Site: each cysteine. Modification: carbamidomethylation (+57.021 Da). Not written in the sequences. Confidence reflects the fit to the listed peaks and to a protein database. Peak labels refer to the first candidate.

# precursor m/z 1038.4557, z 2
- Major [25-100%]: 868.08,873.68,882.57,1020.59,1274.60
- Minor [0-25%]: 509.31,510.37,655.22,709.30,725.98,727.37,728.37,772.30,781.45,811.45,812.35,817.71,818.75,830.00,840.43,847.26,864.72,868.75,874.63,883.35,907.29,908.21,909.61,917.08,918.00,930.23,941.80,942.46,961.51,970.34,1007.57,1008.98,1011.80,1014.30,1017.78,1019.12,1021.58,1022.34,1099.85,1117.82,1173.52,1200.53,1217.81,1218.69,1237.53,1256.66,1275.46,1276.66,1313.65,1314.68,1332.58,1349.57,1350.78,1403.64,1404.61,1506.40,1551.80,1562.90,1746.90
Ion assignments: 509.31 y5, 727.37 y6 +W(diox), 840.43 y7 +I, 1274.60 y11, 1403.64 y12 +E, 781.45 y14^2 +GT, 873.68 y16^2 +PS, 917.08 y17^2 +S, 1349.57 b13, 709.30 y6-18, 1200.53 y10-17, 1256.66 y11-18, 655.22 b7-18, 942.46 b10-18, 1332.58 b13-17, 1275.46 y11 M+1, 1404.61 y12 M+1
What it could be: {"ENSPSGTEGTFEIW(diox)SSTSK": "probable, 90%"}
Modifications: dioxidation on W14 | Calculated monoisotopic mass: 2074.8967 Da | Cleavages seen: 8 of 18 | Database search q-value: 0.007 | Order taken from the database: E1-N2, P4-S5, G6-T7, G9-E12, S15-K19

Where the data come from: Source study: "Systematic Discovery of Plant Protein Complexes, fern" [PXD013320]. Taxonomy: Ceratopteris richardii. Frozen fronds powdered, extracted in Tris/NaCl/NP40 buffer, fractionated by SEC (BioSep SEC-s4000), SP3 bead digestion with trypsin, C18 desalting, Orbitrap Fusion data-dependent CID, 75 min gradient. The sample: run type: fraction series; material: frond extract; extract: native extract, size exclusion chromatography. Proteolytic enzyme: trypsin. Measured on Orbitrap Fusion. Fragment m/z values are accurate only to about 0.5.